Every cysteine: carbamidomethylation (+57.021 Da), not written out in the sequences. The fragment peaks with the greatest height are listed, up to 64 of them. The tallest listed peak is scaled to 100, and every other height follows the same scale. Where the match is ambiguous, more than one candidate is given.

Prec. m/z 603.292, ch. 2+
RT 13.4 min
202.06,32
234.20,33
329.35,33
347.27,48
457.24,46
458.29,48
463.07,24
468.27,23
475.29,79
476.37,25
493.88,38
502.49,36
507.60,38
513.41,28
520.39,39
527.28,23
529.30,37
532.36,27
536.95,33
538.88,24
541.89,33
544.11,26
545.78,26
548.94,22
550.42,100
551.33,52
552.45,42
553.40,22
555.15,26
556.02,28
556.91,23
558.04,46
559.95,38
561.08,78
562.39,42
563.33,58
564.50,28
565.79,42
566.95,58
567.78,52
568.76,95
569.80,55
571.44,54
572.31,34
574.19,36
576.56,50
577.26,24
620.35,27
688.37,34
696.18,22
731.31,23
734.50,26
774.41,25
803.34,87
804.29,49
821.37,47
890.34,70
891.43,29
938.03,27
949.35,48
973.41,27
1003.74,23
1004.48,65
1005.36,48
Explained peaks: [(202.06, "b2"), (234.20, "y2"), (347.27, "y3"), (475.29, "y4"), (476.37, "y4 isotope"), (559.95, "y10(2+)"), (574.19, "y5"), (688.37, "y6"), (731.31, "b7"), (803.34, "y7"), (804.29, "y7 isotope"), (890.34, "y8"), (891.43, "y8 isotope"), (1004.48, "y9"), (1005.36, "y9 isotope")]
Top candidate: SNNSDNVQLSK, 0.99
Modifications: none | Chemical formula: C47H80N16O21 | Calculated monoisotopic mass: 1204.5684 Da | Intensity explained: 27% | Cleavages seen: 9 of 10 | From protein: YTH domain-containing protein 1 (Ythdc1, Q9VZQ1) | Precursor neutral mass: 1204.569 Da

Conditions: Sample source (organism): Drosophila melanogaster. The sample: material: whole larvae; genotype: act-Gal4, Gal80ts > UAS-RFP; treatment: RFP-Trap pull-down of RFP alone (control); time: 18 h transgene expression; extract: RFP-Trap immunoprecipitate. enzyme=trypsin. MS instrument: LTQ Orbitrap Velos | fragmentation: CID. MS2 resolution: low (0.5 m/z tolerance).